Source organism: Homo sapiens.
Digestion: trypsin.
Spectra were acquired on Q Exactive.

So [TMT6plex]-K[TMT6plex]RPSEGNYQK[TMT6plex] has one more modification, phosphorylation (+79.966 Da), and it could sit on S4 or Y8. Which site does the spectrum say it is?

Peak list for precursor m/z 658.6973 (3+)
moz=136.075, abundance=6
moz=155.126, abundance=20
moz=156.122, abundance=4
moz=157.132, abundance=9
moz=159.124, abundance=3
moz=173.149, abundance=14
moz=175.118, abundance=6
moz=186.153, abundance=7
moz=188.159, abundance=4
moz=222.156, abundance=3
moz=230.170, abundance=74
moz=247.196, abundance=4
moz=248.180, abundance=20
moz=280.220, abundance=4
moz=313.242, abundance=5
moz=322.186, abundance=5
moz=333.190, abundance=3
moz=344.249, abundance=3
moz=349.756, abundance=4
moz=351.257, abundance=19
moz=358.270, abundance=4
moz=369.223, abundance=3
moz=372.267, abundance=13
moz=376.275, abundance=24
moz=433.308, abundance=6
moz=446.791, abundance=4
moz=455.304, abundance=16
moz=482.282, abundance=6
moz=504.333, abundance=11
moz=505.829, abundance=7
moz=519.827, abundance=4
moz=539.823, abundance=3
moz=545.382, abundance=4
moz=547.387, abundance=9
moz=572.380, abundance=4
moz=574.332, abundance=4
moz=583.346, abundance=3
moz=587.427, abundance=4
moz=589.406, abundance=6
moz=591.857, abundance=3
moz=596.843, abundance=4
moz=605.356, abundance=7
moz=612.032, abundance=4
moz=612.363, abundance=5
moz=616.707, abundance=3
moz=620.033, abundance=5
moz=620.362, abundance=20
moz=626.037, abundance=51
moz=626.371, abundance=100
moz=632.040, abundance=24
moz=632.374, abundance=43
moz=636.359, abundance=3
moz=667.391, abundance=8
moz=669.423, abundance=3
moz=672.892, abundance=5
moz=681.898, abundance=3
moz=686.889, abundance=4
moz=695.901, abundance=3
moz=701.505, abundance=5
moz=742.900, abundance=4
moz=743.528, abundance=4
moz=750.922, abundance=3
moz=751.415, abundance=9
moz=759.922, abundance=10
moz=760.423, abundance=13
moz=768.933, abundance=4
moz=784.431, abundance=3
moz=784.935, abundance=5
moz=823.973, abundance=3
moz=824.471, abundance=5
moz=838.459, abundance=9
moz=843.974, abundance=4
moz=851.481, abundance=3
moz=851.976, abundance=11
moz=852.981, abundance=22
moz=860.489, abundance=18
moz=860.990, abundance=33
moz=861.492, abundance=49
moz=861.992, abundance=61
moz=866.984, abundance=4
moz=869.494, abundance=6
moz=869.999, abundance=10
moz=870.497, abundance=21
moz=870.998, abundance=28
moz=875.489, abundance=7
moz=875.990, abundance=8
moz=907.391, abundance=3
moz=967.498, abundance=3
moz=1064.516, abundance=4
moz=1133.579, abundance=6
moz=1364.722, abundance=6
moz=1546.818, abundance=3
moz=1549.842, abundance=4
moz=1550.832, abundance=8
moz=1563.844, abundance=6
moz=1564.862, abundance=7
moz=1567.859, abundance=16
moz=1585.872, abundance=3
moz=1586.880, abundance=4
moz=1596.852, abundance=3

Fits S4, not Y8: y3 at 667.391, y5 at 838.459 and y6 at 967.498. S4 bears the modification, and the peptide is [TMT6plex]-K[TMT6plex]RPS[Phospho]EGNYQK[TMT6plex].

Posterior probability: 99%
Fragment assignments: Imm-Y 136.075, intact tag 230.170, b2²⁺ 372.267, y1 376.275, b4-H3PO4²⁺ 455.304, y2 504.333, b5-H3PO4²⁺ 519.827, b1 587.427, b7-H3PO4²⁺ 605.356, precursor-H3PO4³⁺ 626.037, precursor-H3PO4³⁺ M+1 626.371, y3 667.391, b8-H3PO4²⁺ 686.889, b2 743.528, b9-H3PO4²⁺ 750.922, y5 838.459, y6 967.498, y8-H3PO4 1133.579